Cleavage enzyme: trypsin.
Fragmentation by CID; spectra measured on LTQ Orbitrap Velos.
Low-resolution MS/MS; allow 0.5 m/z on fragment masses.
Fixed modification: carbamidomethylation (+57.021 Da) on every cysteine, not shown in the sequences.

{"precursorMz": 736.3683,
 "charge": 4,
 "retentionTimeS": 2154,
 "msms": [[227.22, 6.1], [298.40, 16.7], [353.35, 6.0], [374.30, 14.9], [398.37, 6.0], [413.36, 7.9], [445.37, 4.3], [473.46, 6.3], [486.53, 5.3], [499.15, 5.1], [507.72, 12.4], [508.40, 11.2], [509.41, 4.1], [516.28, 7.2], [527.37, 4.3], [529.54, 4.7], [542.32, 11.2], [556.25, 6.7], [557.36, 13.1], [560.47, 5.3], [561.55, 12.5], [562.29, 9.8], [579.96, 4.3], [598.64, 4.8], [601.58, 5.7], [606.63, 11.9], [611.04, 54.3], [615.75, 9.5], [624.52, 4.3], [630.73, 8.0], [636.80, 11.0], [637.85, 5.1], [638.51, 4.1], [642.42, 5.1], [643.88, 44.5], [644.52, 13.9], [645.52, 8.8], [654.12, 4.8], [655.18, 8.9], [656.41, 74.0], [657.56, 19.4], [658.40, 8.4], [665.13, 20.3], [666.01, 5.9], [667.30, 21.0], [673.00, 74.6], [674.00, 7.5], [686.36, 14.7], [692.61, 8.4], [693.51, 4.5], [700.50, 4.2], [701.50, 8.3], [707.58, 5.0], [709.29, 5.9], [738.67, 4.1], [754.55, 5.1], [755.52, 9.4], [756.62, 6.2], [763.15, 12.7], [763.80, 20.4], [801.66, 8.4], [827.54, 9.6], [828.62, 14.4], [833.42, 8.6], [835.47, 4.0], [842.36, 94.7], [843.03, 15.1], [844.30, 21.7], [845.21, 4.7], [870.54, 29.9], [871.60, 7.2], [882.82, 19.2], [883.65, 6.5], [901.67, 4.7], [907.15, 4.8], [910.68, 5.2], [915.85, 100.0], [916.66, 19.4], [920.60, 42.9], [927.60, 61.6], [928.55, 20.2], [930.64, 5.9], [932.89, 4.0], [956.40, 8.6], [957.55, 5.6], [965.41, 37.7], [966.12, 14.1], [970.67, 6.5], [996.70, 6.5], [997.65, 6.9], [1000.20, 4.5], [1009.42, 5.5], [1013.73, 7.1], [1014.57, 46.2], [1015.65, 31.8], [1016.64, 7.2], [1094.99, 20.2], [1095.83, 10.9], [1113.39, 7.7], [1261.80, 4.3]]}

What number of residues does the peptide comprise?
Length: 26 residues.

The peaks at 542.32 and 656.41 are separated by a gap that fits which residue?
For a gap of 114.09, the match is asparagine (N), with residue mass 114.04.

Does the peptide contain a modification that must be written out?
Yes, report a heavy SILAC label on R26.

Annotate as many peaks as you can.
298.40 y(2); 413.36 y(3); 542.32 y(4); 656.41 y(5); 755.52 y(6); 870.54 y(7); 927.60 y(8); 1014.57 y(9); 557.36 y(10)(2+); 398.37 b(3); 970.67 b(8); 615.75 b(11)(2+); 665.13 b(12)(2+); 842.36 b(15)(2+); 915.85 b(16)(2+); 611.04 b(16)(3+); 965.41 b(17)(2+); 643.88 b(17)(3+); 673.00 b(18)(3+); 1094.99 b(20)(2+); 763.15 b(21)(3+); 844.30 b(23)(3+); 882.82 b(24)(3+); 920.60 b(25)(3+); 638.51 y(5)-18; 508.40 b(4)-18; 657.56 y(5)+i; 871.60 y(7)+i; 928.55 y(8)+i; 1015.65 y(9)+i

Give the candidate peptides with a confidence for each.
IFHQHGIHSATVQPEFVSGDVNEDIR(+10) (0.99)

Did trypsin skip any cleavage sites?
Missed sites: 0.